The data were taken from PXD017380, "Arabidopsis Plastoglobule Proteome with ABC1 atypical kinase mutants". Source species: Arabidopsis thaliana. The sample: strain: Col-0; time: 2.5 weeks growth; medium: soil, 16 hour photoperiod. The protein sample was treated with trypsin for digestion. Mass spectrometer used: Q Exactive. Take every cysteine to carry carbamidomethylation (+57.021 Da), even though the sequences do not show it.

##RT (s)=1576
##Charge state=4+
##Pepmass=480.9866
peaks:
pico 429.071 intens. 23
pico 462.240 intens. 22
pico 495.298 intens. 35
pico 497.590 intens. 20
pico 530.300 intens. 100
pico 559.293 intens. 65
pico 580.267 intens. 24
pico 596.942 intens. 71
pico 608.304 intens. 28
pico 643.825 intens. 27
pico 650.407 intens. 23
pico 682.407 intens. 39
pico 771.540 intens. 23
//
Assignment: VGEVSYKFDEHAPPM[Oxidation]AK
P(correct): 60%
Fragment annotation: 462.240 y4, 559.293 y5, 643.825 y11++